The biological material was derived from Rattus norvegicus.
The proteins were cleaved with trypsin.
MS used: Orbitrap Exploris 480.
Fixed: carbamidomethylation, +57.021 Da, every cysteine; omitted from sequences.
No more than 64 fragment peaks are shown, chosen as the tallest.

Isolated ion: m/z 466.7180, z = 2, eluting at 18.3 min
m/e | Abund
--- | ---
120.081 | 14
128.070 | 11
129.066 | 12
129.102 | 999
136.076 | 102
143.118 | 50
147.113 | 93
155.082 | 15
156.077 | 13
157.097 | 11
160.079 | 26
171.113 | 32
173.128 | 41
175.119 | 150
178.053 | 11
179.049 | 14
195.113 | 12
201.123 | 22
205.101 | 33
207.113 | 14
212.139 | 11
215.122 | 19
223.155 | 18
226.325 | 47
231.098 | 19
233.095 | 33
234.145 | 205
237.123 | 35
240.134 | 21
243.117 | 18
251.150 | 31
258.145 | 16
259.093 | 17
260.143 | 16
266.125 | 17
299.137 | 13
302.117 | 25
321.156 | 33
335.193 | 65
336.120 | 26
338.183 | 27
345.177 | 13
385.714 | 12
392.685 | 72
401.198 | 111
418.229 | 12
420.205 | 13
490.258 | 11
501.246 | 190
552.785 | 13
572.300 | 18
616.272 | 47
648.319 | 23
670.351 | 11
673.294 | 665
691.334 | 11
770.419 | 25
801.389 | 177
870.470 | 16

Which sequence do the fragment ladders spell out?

The precursor is at m/z 466.7180, its charge is 2+, and its neutral mass is 931.421 Da.

y series | from C-terminus | start H2O + H+ (19.018):
y1 175.119: +156.101 = R
y2 338.183: +163.064 = Y
y3 501.246: +163.063 = Y
y4 616.272: +115.026 = D
y5 673.294: +57.022 = G
y6 801.389: +128.095 = K
Mass difference, last y ion to MH+: 131.04 = M

The peptide comes out as MKGDYYR, calculated mass 931.422 Da.

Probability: 0.99
Annotation:
ion	m/z
immonium Y	136.08
y1	175.12
b2-NH3	243.12
b2	260.14
y2-NH3	321.16
GDY internal	336.12
y2	338.18
y6-NH3++	392.69
y6++	401.20
y3	501.25
y4	616.27
y5	673.29
y6	801.39